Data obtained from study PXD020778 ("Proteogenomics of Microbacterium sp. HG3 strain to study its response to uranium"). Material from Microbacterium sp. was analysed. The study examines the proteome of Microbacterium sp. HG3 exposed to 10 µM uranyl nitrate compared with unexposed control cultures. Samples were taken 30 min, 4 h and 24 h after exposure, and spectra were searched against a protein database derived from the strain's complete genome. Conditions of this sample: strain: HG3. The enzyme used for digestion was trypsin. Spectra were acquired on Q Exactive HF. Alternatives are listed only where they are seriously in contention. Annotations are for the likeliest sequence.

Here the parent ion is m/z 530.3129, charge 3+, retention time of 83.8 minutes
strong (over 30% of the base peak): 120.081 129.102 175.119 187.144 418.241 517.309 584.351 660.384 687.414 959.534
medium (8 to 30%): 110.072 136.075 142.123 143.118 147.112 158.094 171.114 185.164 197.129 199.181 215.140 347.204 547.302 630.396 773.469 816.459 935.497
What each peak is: y1+ +R 175.119; y3+ +TA 347.204; y4+ +A 418.241; y5+ +V 517.309; y6+ +L 630.396; y7+ +G 687.414; y8+ +E 816.459; b5+ 547.302; b6+ +L 660.384; b7+ +L 773.469; b9+ +EG 959.534; y1-NH3+ 158.094; int. GL-CO 143.118; int. GL 171.114; imm. F 120.081
Top candidate: ARTFALLEGLVATAR
Match confidence: 99%
Chemical formula: C71H121N21O20; Calculated mass: 1587.9097 Da; Error: +4.5 ppm; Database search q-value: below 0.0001; Precursor neutral mass: 1587.917 Da; Order not shown by the fragments: A1-A5, T13-A14